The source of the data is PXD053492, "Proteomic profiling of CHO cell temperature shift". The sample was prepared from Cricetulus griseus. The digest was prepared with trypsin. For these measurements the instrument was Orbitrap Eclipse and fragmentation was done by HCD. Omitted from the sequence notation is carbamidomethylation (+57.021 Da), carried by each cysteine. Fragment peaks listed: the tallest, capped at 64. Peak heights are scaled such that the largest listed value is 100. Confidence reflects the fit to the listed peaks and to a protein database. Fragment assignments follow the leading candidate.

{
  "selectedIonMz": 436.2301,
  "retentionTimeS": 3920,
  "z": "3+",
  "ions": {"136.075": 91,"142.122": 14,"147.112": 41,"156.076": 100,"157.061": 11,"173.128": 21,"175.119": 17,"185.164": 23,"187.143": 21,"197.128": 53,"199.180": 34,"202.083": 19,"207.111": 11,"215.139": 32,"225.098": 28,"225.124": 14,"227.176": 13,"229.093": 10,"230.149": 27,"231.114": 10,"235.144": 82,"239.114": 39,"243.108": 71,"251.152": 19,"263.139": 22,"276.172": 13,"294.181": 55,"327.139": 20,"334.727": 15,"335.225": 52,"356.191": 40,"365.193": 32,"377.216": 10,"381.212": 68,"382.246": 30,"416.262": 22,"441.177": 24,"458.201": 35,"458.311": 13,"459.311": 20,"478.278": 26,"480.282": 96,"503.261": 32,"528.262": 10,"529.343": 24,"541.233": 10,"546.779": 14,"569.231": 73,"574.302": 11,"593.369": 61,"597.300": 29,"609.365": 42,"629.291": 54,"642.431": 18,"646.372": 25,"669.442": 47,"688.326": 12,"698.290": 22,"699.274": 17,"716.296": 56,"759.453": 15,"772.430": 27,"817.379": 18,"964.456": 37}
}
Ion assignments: 156.08 is y1 | 243.11 is y2 | 356.19 is y3 | 503.26 is y4 | 574.30 is y5 | 817.38 is y7 | 964.46 is y8 | 546.78 is y9 2+ | 597.30 is y10 2+ | 215.14 is b2 | 225.10 is y2-H2O | 197.13 is b2-H2O | 187.14 is a2 | 377.22 is int. TKF
ID: ITKFENAFLSH
Chance of being right: 0.99
Monoisotopic mass: 1305.6717 Da | Error: -2.5 ppm | Backbone bonds with an ion: 9 of 10 | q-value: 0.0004 | Cleavage: one end was not made by the enzyme | Order not shown by the fragments: E5-N6